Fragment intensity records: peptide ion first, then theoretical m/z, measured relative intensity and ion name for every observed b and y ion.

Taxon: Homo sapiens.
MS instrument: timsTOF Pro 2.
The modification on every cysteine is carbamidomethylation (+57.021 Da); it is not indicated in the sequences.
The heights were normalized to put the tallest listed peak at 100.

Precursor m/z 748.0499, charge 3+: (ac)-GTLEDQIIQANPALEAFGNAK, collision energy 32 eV
425.227 63 y8^2
443.214 84 b4
509.272 46 y10^2
849.446 67 y8
1017.536 32 y10
1021.531 100 y19^2
1225.606 12 b11
1322.659 13 b12
1393.696 13 b13

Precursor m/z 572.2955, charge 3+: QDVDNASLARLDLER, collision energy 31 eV
304.162 35 y2
417.246 41 y3
436.751 38 y7^2
493.293 33 y8^2
532.273 41 y4
536.809 9 y9^2
572.328 52 y10^2
629.349 100 y11^2
645.357 6 y5
686.863 35 y12^2
736.397 25 y13^2
793.910 6 y14^2
985.579 29 y8

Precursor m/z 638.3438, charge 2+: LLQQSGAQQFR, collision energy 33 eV
322.187 27 y2
355.234 100 b3
450.246 36 y3
483.293 57 b4
578.305 84 y4
649.342 20 y5
706.363 73 y6
793.395 78 y7
921.454 11 y8
1049.512 47 y9

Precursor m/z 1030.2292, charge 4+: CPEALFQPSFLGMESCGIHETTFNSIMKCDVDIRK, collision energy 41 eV
387.133 42 b3
416.298 49 y3
458.170 53 b4
517.277 33 y8^2
531.325 44 y4
571.254 38 b5
582.797 43 y9^2
630.393 61 y5
718.323 53 b6
846.381 14 b7
905.451 54 y7
943.434 11 b8
978.979 67 y16^2
1030.466 100 b9
1047.509 59 y17^2
1081.479 13 b19^2
1132.562 46 y19^2
1164.586 11 y9
1256.093 53 y21^2
1290.619 57 b11
1320.614 51 y22^2
1347.640 33 b12
1386.135 26 y23^2
1414.645 33 y24^2

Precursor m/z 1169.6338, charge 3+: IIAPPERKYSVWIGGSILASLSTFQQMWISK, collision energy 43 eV
298.213 77 b3
389.235 18 b7^2
533.308 80 y4
664.349 20 y5
777.446 77 b13^2
777.462 59 b7
920.466 18 y7
920.487 82 y16^2
934.525 82 b17^2
991.067 38 b18^2
1026.586 18 b19^2
1034.051 36 y19^2
1070.102 44 b20^2
1126.644 36 b21^2
1127.090 48 y20^2
1168.582 20 y9
1170.160 38 b22^2
1220.684 21 b23^2
1255.614 57 y10
1422.276 71 b26^2
1455.730 34 y12
1526.767 100 y13
1580.836 54 b28^2
1639.851 33 y14

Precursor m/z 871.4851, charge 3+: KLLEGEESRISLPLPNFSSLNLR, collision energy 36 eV
402.246 85 y3
484.313 60 b4
515.330 13 y4
521.780 13 b9^2
524.283 68 y9^2
602.362 41 y5
621.838 72 b11^2
629.351 60 y11^2
670.377 13 b6
678.380 67 b12^2
689.394 29 y6
726.906 56 b13^2
783.448 15 b14^2
836.462 15 y7
886.452 72 b8
907.518 15 y16^2
962.531 100 b17^2
1047.558 67 y9
1049.563 13 b19^2
1065.071 89 y19^2
1129.592 59 y20^2
1160.642 35 y10
1186.134 65 y21^2
1219.668 32 b22^2
1242.677 13 y22^2
1257.695 13 y11
1355.753 80 b12
1565.890 45 b14

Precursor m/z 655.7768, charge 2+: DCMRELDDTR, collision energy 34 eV
276.167 100 y2
391.194 19 y3
563.206 8 b4
619.305 40 y5
692.249 28 b5
748.347 20 y6
805.333 9 b6
920.360 41 b7
1035.387 21 b8
1136.435 19 b9

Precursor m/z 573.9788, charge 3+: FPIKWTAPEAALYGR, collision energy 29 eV
325.685 49 y6^2
358.213 27 b3
395.204 60 y3
438.732 100 y8^2
486.307 19 b4
508.288 48 y4
579.325 44 y5
650.362 52 y6
672.387 30 b5
773.434 20 b6
779.405 18 y7
786.930 44 y14^2
844.472 22 b7
876.457 33 y8
1070.567 19 b9
1234.621 19 y11

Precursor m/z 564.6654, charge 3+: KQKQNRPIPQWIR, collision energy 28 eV
392.233 80 b6^2
474.282 14 y3
533.319 12 y8^2
590.341 77 y9^2
654.370 100 y10^2
699.394 57 y5
718.418 84 y11^2
782.447 34 y12^2
783.458 58 b6
909.531 47 y7

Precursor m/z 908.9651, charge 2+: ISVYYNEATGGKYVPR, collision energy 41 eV
272.172 85 y2
300.192 86 b3
463.255 92 b4
534.303 26 y4
626.318 12 b5
662.398 43 y5
719.420 42 y6
776.441 43 y7
869.404 12 b7
877.489 12 y8
948.526 100 y9
1077.569 71 y10
1191.612 44 y11
1354.675 45 y12
1446.690 12 b13
1517.738 12 y13
1545.758 13 b14
1616.807 13 y14

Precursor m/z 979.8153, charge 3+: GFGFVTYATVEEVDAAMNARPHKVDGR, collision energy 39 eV
409.187 61 b4
508.255 100 b5
574.331 54 y5
609.303 37 b6
711.873 46 y13^2
944.451 21 b9
997.497 54 y18^2
1048.021 71 y19^2
1083.540 12 y20^2
1165.071 64 y21^2
1215.595 66 y22^2
1265.129 13 y23^2
1367.174 27 y25^2